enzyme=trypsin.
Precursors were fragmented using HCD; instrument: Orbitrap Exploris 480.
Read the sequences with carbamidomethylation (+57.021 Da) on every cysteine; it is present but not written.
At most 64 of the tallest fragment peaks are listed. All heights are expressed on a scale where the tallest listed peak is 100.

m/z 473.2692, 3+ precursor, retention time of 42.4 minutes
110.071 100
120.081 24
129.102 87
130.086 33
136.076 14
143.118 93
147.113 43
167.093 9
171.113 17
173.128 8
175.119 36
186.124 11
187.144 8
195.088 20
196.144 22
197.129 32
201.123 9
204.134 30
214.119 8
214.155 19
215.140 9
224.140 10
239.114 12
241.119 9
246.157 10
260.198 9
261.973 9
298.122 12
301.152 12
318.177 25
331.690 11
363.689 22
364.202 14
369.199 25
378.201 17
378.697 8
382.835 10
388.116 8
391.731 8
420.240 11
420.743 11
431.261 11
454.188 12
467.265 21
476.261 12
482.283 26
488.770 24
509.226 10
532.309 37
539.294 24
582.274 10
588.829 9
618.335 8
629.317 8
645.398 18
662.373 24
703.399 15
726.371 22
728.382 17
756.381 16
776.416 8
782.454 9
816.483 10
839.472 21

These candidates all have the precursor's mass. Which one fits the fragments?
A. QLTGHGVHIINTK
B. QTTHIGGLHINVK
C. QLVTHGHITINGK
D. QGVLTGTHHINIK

C (QLVTHGHITINGK). Series b and y, matched ions: 2 for A, 1 for B, 13 for C and 2 for D.

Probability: 99%
Interpreted peaks: y1 (147.113), y2 (204.134), y3 (318.177), y4 (431.261), y5 (532.309), y6 (645.398), y7 (782.454), y7^2+ (391.731), y8 (839.472), y8^2+ (420.240), y9^2+ (488.770), y10^2+ (539.294), y11^2+ (588.829), y1-H2O (129.102), y1-NH3 (130.086), y2-H2O (186.124), y3-NH3 (301.152), b2-H2O (224.140), b6-H2O (618.335), b7-NH3 (756.381), b7-H2O^2+ (378.201), b7-NH3^2+ (378.697), a2 (214.155), precursor-H2O^3+ (467.265), HG-CO internal (167.093), VT-CO internal (173.128), IT-CO internal (187.144), HG internal (195.088), IT-H2O internal (197.129), VT internal (201.123), IT internal (215.140), TH internal (239.114), imm. H (110.071), y8^2+ iso1 (420.743)
Likely interfering peptide: GLQEM(+15.99)NPM(+15.99)LGHR [z=3] - b2 (171.113), y1 (175.119), y3 (369.199), y4 (482.283), y5 (629.317), y6 (726.371)